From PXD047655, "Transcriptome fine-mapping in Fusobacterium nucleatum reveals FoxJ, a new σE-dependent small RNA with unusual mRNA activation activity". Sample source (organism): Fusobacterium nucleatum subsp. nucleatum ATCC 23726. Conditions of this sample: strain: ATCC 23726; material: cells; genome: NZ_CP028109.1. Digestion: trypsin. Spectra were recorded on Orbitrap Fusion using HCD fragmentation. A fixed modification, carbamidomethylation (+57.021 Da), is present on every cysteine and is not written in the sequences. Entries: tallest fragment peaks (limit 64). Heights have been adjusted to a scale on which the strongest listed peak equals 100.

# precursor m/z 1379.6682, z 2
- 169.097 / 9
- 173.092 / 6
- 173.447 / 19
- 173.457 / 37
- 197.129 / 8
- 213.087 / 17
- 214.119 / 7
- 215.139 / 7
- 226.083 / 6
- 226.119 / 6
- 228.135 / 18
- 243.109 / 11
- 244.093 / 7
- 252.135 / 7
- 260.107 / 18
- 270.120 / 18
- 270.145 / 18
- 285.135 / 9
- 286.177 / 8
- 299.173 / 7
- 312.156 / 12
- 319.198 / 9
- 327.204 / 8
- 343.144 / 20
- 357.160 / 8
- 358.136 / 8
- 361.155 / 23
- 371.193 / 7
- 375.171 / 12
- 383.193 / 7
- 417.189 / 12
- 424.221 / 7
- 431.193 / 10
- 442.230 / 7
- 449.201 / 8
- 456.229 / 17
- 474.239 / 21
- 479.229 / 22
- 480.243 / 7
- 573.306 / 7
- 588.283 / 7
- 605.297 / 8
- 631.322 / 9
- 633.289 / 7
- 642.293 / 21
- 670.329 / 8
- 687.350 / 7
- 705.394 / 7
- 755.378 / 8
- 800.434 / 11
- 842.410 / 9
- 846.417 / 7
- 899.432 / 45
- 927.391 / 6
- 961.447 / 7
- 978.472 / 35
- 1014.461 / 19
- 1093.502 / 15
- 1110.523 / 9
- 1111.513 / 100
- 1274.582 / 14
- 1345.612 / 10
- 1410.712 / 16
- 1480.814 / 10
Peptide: VCTIVNIGSVAGEIAYPN(deam)GSIYCATK
Confidence: firm
Modifications: deamidation on N18 | Chemical formula: C120H192N30O40S2 | Calculated mass: 2757.3354 Da | Precursor mass error: -4.9 ppm | Cleavages seen: 16 of 25 | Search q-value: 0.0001 | Organism: Fusobacterium nucleatum
Identified fragments: 319.198 (y(3)), 479.229 (y(4)), 642.293 (y(5)), 755.378 (y(6)), 842.410 (y(7)), 899.432 (y(8)), 1014.461 (y(9)), 1111.513 (y(10)), 1274.582 (y(11)), 1345.612 (y(12)), 260.107 (b(2)), 361.155 (b(3)), 474.239 (b(4)), 573.306 (b(5)), 687.350 (b(6)), 800.434 (b(7)), 1093.502 (y(10)-H2O), 343.144 (b(3)-H2O), 456.229 (b(4)-H2O), 670.329 (b(6)-NH3), 173.092 (int. AT), 197.129 (int. TI-H2O), 213.087 (int. PN(deam)), 214.119 (int. VN), 215.139 (int. TI), 228.135 (int. NI), 327.204 (int. IVN), 357.160 (int. CTI-H2O), 371.193 (int. AGEI), 375.171 (int. CTI), 633.289 (int. PN(deam)GSIY)